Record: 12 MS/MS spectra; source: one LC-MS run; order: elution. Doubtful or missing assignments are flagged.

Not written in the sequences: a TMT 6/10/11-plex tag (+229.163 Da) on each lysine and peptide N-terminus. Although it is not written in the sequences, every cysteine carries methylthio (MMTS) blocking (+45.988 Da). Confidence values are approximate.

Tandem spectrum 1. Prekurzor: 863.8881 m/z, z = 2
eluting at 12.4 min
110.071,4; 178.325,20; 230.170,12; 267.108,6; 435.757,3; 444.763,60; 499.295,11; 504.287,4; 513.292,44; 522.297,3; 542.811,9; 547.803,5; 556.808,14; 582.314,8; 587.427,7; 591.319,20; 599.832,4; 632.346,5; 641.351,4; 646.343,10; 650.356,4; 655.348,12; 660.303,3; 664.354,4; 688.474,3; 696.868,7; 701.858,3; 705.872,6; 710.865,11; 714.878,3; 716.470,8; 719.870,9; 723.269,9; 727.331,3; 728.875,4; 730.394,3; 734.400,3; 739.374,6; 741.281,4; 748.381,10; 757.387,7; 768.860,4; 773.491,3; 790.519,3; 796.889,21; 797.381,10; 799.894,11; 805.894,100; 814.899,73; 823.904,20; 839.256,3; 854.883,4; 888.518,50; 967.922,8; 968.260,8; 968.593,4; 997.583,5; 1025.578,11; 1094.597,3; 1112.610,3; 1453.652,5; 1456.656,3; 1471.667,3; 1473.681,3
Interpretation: KEGDHSS(ph)QEGD 98%
Precursor mass error: +0.2 ppm
Species: Mus musculus
Peptide ends: one end was not made by the enzyme
Residues whose order the peaks leave open: S7-E9, G10-D11
Assigned peaks:
814.899  precursor-H3PO4++
888.518  b4+
513.292  b5++
591.319  b7-H3PO4++
556.808  b6++
230.170  whole tag
655.348  b8-H3PO4++
1025.578  b5+
748.381  b10-H3PO4++
719.870  b9-H3PO4++
716.470  b2+
587.427  b1+
997.583  a5+
547.803  b6-H2O++
504.287  b5-H2O++
854.883  precursor-H2O++
768.860  b9++
741.281  y7-H3PO4+
110.071  immonium H
688.474  a2+
1094.597  b6-H2O+
773.491  b3+
839.256  y7+
1112.610  b6+

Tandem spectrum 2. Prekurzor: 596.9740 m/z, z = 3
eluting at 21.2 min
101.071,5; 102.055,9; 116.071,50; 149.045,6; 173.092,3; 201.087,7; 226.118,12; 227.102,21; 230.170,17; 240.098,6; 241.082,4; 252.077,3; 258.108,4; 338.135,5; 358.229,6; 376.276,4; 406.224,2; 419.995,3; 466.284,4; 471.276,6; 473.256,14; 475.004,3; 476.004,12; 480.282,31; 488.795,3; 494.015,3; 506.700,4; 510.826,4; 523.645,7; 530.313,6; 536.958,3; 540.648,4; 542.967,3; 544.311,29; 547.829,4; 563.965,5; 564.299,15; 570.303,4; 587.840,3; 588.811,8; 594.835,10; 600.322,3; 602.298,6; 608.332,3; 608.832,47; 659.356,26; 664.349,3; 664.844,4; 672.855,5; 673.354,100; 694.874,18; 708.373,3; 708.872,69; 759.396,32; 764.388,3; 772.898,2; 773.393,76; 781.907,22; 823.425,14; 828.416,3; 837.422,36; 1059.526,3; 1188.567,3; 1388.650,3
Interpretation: QN(deam)EKQEEAEQP 98%
Precursor mass error: +3.3 ppm
Species: Mus musculus
Residues whose order the peaks leave open: none
Assigned peaks:
673.354  b7++
773.393  b9++
708.872  b8++
116.071  y1+
608.832  b6++
837.422  b10++
480.282  b4++
544.311  b5++
227.102  y2-NH3+
230.170  whole tag
473.256  b2+
226.118  y2-H2O+
102.055  immonium E
201.087  internal EA
358.229  b1+
471.276  b4-H2O++
602.298  b3+
240.098  internal QE-H2O
101.071  immonium Q
258.108  internal QE
664.844  b7-NH3++
173.092  internal EA-CO
828.416  b10-H2O++
664.349  b7-H2O++
600.322  b6-NH3++
764.388  b9-H2O++

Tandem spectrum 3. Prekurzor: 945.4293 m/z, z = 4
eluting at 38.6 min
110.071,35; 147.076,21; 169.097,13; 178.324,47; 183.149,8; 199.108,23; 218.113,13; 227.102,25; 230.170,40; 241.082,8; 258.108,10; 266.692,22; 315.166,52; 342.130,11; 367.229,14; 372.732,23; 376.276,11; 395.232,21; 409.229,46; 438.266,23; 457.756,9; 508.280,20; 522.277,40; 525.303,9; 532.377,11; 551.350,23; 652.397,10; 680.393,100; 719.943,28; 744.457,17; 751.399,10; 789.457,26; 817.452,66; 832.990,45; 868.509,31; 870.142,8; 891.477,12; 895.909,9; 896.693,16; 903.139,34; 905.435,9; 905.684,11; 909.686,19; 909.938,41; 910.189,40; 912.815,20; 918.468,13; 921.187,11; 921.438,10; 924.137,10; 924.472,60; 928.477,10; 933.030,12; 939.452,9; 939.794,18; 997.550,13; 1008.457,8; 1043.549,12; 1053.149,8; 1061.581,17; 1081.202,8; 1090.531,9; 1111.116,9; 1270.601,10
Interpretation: HALEHPEPES(ph)EQNGLERPGS(ph)GRETPQ(deam)PIPAQ picked at isotope +1 25%; or HALEHPEPES(ph)EQN(deam)GLERPGS(ph)GRETPQPIPAQ picked at isotope +1 20%; or HALEHPEPES(ph)EQNGLERPGSGRET(ph)PQPIPAQ picked at isotope +2 20%; or HALEHPEPESEQNGLERPGS(ph)GRET(ph)PQPIPAQ picked at isotope +2 15%; or other 20%
Species: Mus musculus
Assigned peaks, taking the likeliest candidate:
680.393  b4+
817.452  b5+
315.166  y3+
409.229  b5++
230.170  whole tag
522.277  b7++
110.071  immonium H
789.457  a5+
551.350  b3+
438.266  b2+
147.076  y1+
508.280  y5-NH3+
367.229  b1+
218.113  y2+
1043.549  b7+
751.399  y7+
652.397  a4+
457.756  b6++
525.303  y5+

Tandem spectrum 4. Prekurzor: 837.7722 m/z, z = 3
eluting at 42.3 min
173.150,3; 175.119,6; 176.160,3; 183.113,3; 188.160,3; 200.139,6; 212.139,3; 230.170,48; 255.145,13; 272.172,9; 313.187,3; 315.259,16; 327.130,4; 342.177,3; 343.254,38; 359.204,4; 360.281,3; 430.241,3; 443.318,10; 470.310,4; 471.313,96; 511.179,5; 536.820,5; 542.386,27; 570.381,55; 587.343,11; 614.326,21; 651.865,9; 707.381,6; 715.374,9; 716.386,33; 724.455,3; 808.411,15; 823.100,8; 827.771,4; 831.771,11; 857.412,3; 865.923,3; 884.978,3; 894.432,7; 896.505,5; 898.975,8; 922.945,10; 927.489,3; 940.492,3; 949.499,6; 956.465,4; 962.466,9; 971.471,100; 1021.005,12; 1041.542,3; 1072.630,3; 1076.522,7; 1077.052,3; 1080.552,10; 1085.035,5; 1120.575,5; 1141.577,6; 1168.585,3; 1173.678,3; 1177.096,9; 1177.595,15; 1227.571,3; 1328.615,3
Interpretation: LQVPGGDS(-h2o)DEETKTPSASPR 70%; or LQVPGGDSD(-h2o)EETKTPSASPR 15%; or other 15%
Species: Mus musculus
Assigned peaks, taking the likeliest candidate:
971.471  y17++
471.313  b2+
570.381  b3+
230.170  whole tag
343.254  b1+
716.386  y11++
542.386  a3+
614.326  y6+
315.259  a1+
808.411  y13++
255.145  y2-NH3+
1021.005  y18++
587.343  y9++
831.771  precursor-H2O+++
1080.552  b9+
443.318  a2+
922.945  y16++
651.865  y10++
962.466  y17-H2O++
715.374  y7+
272.172  y2+
898.975  b13++
894.432  y15++
1076.522  y19-NH3++
707.381  y11-H2O++
175.119  y1+
949.499  b14++
896.505  b7+
1085.035  y19++
511.179  internal PGGDS(-h2o)D
1120.575  b18++
536.820  y8++
327.130  internal PGGD
359.204  y3+
1072.630  y8+
1173.678  y9+
940.492  b14-H2O++
1041.542  b16++
865.923  y14++
857.412  y14-NH3++
342.177  y3-NH3+
724.455  b5+
430.241  y4+
1077.052  b17++

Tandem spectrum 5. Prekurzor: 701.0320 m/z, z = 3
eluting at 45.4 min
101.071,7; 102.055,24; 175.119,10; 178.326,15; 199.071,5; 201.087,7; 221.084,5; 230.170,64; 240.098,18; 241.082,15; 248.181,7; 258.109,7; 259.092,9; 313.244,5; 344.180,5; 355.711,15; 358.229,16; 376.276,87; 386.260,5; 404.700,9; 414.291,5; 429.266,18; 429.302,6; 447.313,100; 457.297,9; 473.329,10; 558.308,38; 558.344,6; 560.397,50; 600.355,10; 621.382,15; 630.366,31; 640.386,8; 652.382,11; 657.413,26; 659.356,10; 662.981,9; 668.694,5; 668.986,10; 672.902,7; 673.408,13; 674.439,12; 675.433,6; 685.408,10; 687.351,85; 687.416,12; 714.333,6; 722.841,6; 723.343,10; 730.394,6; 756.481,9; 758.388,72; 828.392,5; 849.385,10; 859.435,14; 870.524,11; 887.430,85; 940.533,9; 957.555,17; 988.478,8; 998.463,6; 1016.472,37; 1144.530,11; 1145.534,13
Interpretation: QAEEAEEQSNVN(-nh3)LAK 70%; or other 30%
Assigned peaks:
447.313  y2+
376.276  y1+
887.430  b6+
687.351  b4+
758.388  b5+
230.170  whole tag
560.397  y3+
558.308  b3+
1016.472  b7+
657.413  y4+
102.055  immonium E
429.266  b2+
240.098  internal EQ-H2O
957.555  y7+
358.229  b1+
241.082  internal EE-H2O
859.435  a6+
1145.534  b8+ isotope
870.524  y6+
1144.530  b8+
659.356  a4+
756.481  y5+
259.092  internal EE
940.533  y7-NH3+
640.386  y4-NH3+
988.478  a7+
101.071  immonium Q
258.109  internal EQ
201.087  internal AE
998.463  b7-H2O+
730.394  a5+
429.302  y2-H2O+

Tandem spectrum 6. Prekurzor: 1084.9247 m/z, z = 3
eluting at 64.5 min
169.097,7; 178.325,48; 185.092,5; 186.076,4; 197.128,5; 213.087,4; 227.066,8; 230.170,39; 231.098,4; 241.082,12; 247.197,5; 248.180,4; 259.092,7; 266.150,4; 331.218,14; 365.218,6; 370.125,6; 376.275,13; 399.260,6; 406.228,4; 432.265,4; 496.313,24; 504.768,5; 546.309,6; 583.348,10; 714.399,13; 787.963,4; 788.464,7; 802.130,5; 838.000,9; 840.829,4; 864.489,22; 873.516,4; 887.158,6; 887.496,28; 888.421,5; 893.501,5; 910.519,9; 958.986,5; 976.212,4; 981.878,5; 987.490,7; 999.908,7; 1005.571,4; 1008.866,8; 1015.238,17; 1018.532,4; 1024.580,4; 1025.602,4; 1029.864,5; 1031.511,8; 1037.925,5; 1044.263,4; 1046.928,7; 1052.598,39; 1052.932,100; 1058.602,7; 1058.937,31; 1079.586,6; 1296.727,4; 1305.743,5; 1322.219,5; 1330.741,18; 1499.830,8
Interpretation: TTGGPAPVVRPAIAGVATTTSLRADS(ph)PPAVI 70%; or TTGGPAPVVRPAIAGVATTTS(ph)LRADSPPAVI 10%; or other 20%
Assigned peaks, taking the likeliest candidate:
230.170  whole tag
496.313  y5+
331.218  b1+
714.399  b6+
583.348  b10++
910.519  b8+
788.464  b15++ isotope
546.309  b4+
399.260  y4+
787.963  b15++
1024.580  b20++
432.265  b2+

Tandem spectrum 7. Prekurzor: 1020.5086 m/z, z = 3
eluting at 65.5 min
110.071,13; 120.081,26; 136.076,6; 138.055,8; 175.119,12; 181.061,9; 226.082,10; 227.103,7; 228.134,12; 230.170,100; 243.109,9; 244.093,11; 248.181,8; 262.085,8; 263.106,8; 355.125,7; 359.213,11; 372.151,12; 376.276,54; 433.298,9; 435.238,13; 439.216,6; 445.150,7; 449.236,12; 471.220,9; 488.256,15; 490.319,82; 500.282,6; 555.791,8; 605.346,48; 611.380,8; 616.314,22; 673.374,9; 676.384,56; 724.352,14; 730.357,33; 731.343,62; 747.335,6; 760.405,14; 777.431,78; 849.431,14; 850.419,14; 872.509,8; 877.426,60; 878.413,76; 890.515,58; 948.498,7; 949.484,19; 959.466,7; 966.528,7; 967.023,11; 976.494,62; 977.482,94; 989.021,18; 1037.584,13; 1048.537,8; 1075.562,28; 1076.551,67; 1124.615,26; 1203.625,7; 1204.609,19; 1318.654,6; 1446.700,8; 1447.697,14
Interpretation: EEQNFVVQ(deam)NEINNM(ox)SFLTADNK 50%; or EEQN(deam)FVVQNEINNM(ox)SFLTADNK 30%; or EEQNFVVQN(deam)EINNM(ox)SFLTADNK 15%
Species: Mus musculus
Assigned peaks, taking the likeliest candidate:
230.170  whole tag
490.319  y2+
777.431  y5+
976.494  b6+
877.426  b5+
890.515  y6+
676.384  y4+
376.276  y1+
605.346  y3+
730.357  b4+
1075.562  b7+
1124.615  y8+
120.081  immonium F
616.314  b3+
1204.609  b8+
488.256  b2+
1447.697  b10+
760.405  y5-NH3+
849.431  a5+
1037.584  y7+
449.236  internal SFLT
228.134  internal IN
372.151  internal EQN
244.093  internal Q(deam)N
359.213  b1+
471.220  internal NEIN
243.109  internal QN
872.509  y6-H2O+
262.085  internal NM(ox)
959.466  b6-NH3+
948.498  a6+
1318.654  b9+

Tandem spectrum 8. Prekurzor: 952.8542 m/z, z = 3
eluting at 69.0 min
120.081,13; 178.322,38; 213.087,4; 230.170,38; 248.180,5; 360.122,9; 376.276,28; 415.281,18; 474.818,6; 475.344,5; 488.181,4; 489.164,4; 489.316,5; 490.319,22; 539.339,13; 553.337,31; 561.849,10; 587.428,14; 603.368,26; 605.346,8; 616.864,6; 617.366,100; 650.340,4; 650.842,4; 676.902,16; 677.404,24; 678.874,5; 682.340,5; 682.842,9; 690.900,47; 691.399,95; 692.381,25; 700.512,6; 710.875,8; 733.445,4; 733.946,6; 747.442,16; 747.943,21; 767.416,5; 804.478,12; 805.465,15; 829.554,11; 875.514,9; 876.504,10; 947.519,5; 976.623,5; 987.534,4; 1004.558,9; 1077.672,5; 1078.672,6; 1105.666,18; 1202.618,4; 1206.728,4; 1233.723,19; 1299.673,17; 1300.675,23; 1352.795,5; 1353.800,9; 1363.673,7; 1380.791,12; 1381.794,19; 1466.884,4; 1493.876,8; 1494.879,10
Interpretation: KIEFEQFLPMMQAISN(deam)NK 95%
Precursor mass error: -4.4 ppm
Species: Mus musculus
Residues whose order the peaks leave open: P9-M11
Assigned peaks:
617.366  b6++
690.900  b7++
230.170  whole tag
553.337  b5++
376.276  y1+
692.381  y4+
490.319  y2+
747.943  b8++ isotope
1381.794  b7+ isotope
1233.723  b6+
1105.666  b5+
415.281  b3++
747.442  b8++
805.465  y5+
587.428  b1+
120.081  immonium F
1380.791  b7+
829.554  b3+
1494.879  b8+ isotope
876.504  y6+
1004.558  y7+
605.346  y3+
1493.876  b8+
700.512  b2+
1078.672  a5+ isotope
976.623  b4+
1077.672  a5+
1352.795  a7+
987.534  y7-NH3+

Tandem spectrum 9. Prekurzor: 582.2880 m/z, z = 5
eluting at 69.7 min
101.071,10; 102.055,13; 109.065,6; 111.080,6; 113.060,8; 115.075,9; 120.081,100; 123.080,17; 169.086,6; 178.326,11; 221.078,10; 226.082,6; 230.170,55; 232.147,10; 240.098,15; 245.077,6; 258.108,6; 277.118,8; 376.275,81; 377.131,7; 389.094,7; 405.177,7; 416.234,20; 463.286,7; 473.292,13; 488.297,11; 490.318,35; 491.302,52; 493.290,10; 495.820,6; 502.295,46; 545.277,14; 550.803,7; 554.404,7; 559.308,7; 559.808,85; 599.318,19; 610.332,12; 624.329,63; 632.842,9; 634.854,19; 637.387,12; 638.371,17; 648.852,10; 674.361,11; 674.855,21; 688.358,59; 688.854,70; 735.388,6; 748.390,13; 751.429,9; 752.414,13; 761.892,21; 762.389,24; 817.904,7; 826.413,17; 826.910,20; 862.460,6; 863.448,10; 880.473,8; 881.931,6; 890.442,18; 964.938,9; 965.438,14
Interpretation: ADETKDEQFEQCVQNFN(deam)K 75%; or ADETKDEQFEQCVQN(deam)FNK 20%
Species: Mus musculus
Assigned peaks, taking the likeliest candidate:
120.081  immonium F
559.808  b6++
376.275  y1+
688.854  b8++ isotope
624.329  b7++
688.358  b8++
230.170  whole tag
491.302  y2+
502.295  b5++
762.389  b9++ isotope
761.892  b9++
826.910  b10++ isotope
416.234  b2+
890.442  b11++
638.371  y3+
826.413  b10++
240.098  internal EQ-H2O
965.438  b12++ isotope
545.277  b3+
473.292  y2-H2O+
752.414  y4+
102.055  immonium E
493.290  b5-H2O++
101.071  immonium Q
863.448  y5-NH3+
964.938  b12++
277.118  internal FE
880.473  y5+
377.131  internal QCV
550.803  b6-H2O++
817.904  b10-NH3++
405.177  internal EQF
245.077  internal DE
881.931  b11-NH3++
258.108  internal EQ
735.388  y4-NH3+

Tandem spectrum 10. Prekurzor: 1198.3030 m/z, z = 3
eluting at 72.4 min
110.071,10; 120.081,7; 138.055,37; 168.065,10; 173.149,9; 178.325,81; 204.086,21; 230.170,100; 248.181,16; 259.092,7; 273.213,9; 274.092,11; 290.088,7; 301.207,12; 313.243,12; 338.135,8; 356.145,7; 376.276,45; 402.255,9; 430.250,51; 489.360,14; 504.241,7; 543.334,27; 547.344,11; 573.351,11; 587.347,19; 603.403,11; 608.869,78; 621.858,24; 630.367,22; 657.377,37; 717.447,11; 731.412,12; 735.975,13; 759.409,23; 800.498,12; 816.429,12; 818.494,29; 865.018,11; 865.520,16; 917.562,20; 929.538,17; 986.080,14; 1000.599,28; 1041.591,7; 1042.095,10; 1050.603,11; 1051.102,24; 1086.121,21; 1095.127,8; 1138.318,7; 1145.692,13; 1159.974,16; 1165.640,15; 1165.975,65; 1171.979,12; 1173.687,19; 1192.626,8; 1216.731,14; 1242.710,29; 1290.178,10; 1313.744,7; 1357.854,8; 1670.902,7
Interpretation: AELSEGKCAELEEELKT(ph)VTNNLK picked at isotope +2 99%
Species: Mus musculus
Residues whose order the peaks leave open: C8-T17
Assigned peaks:
230.170  whole tag
430.250  b2+
376.276  y1+
818.494  y5+
1000.599  y7-H3PO4+
543.334  b3+
1051.102  y14-H3PO4++ isotope
759.409  b5+
630.367  b4+
1086.121  y15-H3PO4++
917.562  y6+
587.347  b7++
1173.687  b7+
929.538  y12-H3PO4++
865.520  y11-H3PO4++ isotope
489.360  y2+
986.080  y13-H3PO4++
735.975  y9-H3PO4++
1145.692  a7+
301.207  b1+
731.412  a5+
816.429  b6+
603.403  y3+
1050.603  y14-H3PO4++
865.018  y11-H3PO4++
717.447  y4+
273.213  a1+
402.255  a2+
1357.854  y8-H3PO4+

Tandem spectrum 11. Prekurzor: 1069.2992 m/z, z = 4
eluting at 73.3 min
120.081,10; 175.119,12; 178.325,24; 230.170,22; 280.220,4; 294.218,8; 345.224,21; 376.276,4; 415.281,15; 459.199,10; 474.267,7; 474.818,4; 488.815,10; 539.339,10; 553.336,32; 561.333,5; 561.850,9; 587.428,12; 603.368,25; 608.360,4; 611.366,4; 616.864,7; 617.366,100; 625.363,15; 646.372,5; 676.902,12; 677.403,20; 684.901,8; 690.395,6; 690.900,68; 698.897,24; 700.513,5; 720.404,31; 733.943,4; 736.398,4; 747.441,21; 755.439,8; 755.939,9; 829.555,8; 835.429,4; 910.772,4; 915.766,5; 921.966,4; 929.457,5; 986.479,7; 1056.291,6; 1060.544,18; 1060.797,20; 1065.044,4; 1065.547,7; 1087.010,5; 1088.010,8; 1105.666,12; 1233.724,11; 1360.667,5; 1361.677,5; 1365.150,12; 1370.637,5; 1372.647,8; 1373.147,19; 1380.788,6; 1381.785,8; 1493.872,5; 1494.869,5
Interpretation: KEIFELM(ox)QT(ph)DLEMVTEDLAQKVNRPY(ph)LR picked at isotope +1 30%; or KEIFELMQT(ph)DLEM(ox)VTEDLAQKVNRPY(ph)LR picked at isotope +1 25%; or KEIFELM(ox)QTDLEMVT(ph)EDLAQKVNRPY(ph)LR picked at isotope +1 15%; or KEIFELM(ox)QT(ph)DLEMVT(ph)EDLAQKVNRPYLR picked at isotope +1 5%; or other 25%
Assigned peaks, taking the likeliest candidate:
553.336  b5++
230.170  whole tag
415.281  b3++
1105.666  b5+
175.119  y1+
587.428  b1+
120.081  immonium F
488.815  b4++
294.218  b1++
829.555  b3+
1360.667  b18++

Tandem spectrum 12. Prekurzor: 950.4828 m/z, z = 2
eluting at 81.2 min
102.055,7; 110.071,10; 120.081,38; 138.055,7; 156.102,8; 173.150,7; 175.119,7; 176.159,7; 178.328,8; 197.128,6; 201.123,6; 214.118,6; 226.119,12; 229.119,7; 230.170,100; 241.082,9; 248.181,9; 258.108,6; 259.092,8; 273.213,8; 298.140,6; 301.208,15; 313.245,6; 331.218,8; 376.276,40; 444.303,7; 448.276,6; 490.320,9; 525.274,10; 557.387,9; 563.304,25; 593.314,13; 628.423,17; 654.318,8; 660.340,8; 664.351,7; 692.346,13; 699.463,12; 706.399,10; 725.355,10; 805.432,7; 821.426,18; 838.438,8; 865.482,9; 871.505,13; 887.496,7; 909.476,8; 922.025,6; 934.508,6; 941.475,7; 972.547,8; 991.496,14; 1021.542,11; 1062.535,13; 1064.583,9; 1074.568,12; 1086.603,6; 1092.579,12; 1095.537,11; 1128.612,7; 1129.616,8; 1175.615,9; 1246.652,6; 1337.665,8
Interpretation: AFN(deam)ELGEALAECK 99%
Precursor mass error: -0.7 ppm
Species: Mus musculus
Residues whose order the peaks leave open: G6-E7
Assigned peaks:
230.170  whole tag
376.276  y1+
120.081  immonium F
563.304  b3+
301.208  b1+
991.496  b7+
692.346  b4+
1062.535  b8+
1095.537  y8+
725.355  y4+
525.274  y2+
1175.615  b9+
273.213  a1+
909.476  y6+
1337.665  y10+
838.438  y5+
654.318  y3+
805.432  b5+
664.351  a4+
941.475  precursor-H2O++
102.055  immonium E
448.276  b2+
1246.652  b10+
258.108  internal GEA

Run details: Origin (species): Mus musculus. Tissue proteins extracted, trypsin digested, TMT 10-plex labeled and pooled; acetyl-lysine immunoaffinity enrichment, then TiO2 phosphopeptide enrichment of flow-through; 2D nanoLC-MS/MS on Dionex UltiMate 3000 with Orbitrap Fusion Lumos, MS2 quantification. Sample conditions: strain: C57BL/6J; material: quadriceps muscle; extract: TiO2 phosphopeptide enrichment (acetyl-lysine flow-through); sex: male; mixed groups: young, aged, aged + Corylin, pooled reference. Cleavage enzyme: trypsin. The spectra were recorded on Orbitrap Fusion Lumos.